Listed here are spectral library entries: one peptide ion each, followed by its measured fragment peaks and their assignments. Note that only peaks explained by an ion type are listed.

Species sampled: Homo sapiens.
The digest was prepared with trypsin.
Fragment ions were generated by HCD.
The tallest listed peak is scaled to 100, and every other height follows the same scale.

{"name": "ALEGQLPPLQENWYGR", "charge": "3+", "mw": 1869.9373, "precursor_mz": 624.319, "mz": [157.1334, 158.0919, 159.0915, 175.1185, 183.1492, 185.1282, 186.0875, 211.1440, 232.1401, 243.1340, 297.1186, 308.1957, 315.1299, 395.2037, 436.2573, 481.2401, 499.2481, 565.2960, 573.2714, 581.2826, 595.3102, 612.3340, 621.8021, 630.3110, 695.3256, 709.3894, 824.3668, 935.4024, 952.4299, 1065.5068, 1162.5641, 1259.6138], "abundance": [68, 6, 13, 14, 19, 35, 20, 13, 24, 12, 45, 13, 20, 40, 32, 6, 18, 13, 12, 36, 11, 36, 18, 100, 48, 14, 49, 22, 39, 14, 24, 15], "annotation": ["a2", "y1-17", "immonium W", "y1", "internal LP-28", "b2", "internal GQ", "internal LP", "y2", "internal LE", "internal EGQ-18", "internal LPP", "internal EGQ", "y3", "internal QLPP", "b5-18", "b5", "internal PPLQE", "y9-17^2", "y4", "b6-17", "b6", "y10-17^2", "y10^2", "y5", "b7", "y6", "y7-17", "y7", "y8", "y9", "y10"]}
Match confidence: 99%